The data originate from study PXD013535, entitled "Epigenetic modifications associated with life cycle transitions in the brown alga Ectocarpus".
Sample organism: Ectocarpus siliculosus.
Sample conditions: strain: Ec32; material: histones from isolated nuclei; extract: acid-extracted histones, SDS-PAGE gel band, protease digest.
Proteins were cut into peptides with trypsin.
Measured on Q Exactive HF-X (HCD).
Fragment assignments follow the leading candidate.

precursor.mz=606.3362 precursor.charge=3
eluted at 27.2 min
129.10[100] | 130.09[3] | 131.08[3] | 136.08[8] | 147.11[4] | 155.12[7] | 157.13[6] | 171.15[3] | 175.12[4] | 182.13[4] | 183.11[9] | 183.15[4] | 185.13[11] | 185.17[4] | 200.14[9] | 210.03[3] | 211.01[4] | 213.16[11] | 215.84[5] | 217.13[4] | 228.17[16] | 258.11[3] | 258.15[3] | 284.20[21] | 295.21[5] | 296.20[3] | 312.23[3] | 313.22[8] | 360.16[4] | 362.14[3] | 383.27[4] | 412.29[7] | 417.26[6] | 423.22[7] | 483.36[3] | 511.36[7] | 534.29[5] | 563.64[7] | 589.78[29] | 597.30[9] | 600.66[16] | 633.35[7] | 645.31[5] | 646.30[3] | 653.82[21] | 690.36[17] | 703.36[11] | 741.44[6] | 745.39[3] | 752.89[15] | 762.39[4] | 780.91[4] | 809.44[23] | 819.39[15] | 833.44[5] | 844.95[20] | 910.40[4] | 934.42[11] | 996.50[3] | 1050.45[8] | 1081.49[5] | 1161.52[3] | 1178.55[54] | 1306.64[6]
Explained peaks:
129.10,y1-H2O
1178.55,y10
589.78,y10 2+
809.44,y14 2+
653.82,y11 2+
284.20,int(AIV)
844.95,y15 2+
690.36,y6
600.66,precursor-NH3 3+
228.17,int(VK)
752.89,y13 2+
819.39,y7
185.13,int(AI)
703.36,y12 2+
213.16,int(IV)
934.42,y8
183.11,b2-NH3
200.14,b2
313.22,b3
511.36,b5
412.29,b4
563.64,y15 3+
1306.64,y11
157.13,int(AI-CO)
417.26,y3
295.21,b3-H2O
645.31,y11-NH3 2+
1081.49,y9
147.11,y1
185.17,int(IV-CO)
182.13,b2-H2O
360.16,int(PFD)
383.27,int(AIVV)
1161.52,y10-NH3
296.20,b3-NH3
130.09,y1-NH3
312.23,int(IVV)
483.36,a5
Interpretation: KAIVVKPFDEGSENRK
Confidence: 99%
Chemical formula: C80H133N23O25; Monoisotopic mass: 1815.9843 Da; Precursor error: +1.4 ppm; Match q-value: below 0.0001; Protein: 60S ribosomal protein L27 (Esi_0016_0132, D7FLL5); Position in protein: 41-56; Species: Ectocarpus siliculosus